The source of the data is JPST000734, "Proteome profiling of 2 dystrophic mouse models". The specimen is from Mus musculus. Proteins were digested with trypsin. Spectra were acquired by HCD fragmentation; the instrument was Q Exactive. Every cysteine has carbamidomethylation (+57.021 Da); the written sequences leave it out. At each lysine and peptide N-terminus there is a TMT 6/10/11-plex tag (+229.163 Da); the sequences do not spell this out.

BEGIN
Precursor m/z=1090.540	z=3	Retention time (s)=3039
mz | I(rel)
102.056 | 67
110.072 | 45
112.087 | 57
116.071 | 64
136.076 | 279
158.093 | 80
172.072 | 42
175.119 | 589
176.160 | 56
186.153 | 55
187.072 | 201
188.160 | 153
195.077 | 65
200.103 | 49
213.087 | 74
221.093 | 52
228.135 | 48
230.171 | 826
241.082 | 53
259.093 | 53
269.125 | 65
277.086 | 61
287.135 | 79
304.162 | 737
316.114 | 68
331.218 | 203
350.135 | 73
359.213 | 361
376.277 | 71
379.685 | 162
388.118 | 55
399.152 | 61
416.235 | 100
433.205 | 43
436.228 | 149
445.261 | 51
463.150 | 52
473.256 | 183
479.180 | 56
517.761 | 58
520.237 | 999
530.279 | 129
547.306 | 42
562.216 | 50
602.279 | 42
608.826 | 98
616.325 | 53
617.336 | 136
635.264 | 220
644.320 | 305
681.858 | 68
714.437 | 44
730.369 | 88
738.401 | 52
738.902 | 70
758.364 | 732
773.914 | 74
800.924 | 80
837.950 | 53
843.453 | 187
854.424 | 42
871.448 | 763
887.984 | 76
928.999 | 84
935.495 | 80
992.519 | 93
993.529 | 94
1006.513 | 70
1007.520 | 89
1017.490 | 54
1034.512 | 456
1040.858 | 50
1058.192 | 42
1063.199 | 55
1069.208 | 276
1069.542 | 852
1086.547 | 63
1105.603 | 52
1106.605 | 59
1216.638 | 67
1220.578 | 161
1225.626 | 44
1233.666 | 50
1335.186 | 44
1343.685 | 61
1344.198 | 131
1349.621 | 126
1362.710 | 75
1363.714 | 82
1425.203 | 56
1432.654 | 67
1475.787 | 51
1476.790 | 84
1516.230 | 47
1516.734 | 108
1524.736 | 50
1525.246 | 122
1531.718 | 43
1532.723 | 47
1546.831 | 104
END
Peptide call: EGGGNNLYGEEM[+15.9949]VQALEQLKDSEER
How sure: 99%
Elemental formula: C131[13C]8H223N35[15N]2O51S | Intensity explained: 82% | Cleavages seen: 22 of 24 | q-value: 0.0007 | Measured neutral mass: 3268.598 Da
Fragment ions:
102.056 imm E
112.087 imm R-NH3
136.076 imm Y
158.093 y1-NH3
172.072 int(GN)
175.119 y1
187.072 int(GE)
200.103 int(QA)
221.093 int(YG)
228.135 int(NL)
230.171 tag ion
241.082 int(EE-H2O)
259.093 int(EE)
277.086 int(EM[+15.9949])
287.135 y2-NH3
304.162 y2
316.114 int(GEE)
331.218 a1
350.135 int(YGE)
359.213 b1
416.235 b2
433.205 y3
445.261 a3
463.150 int(GEEM[+15.9949])
473.256 b3
479.180 int(YGEE)
520.237 y4
530.279 b4
608.826 y8-NH3++
616.325 a5
617.336 y8++
635.264 y5
644.320 b5
681.858 y9++
714.437 int(QLKD)
730.369 a6
738.401 y10++
738.902 y10++ iso1
758.364 b6
773.914 y11++
837.950 y12++
843.453 a7
854.424 b7-NH3
871.448 b7
992.519 y6
993.529 y6 iso1
1006.513 a8
1017.490 b8-NH3
1034.512 b8
1069.208 precursor-CH4SO+++
1069.542 precursor-CH4SO+++ iso1
1105.603 y7
1106.605 y7 iso1
1216.638 y8-NH3
1220.578 b10
1233.666 y8
1349.621 b11
1362.710 y9
1363.714 y9 iso1
1432.654 b12-CH4SO
1475.787 y10
1476.790 y10 iso1
1531.718 b13-CH4SO
1532.723 b13-CH4SO iso1
1546.831 y11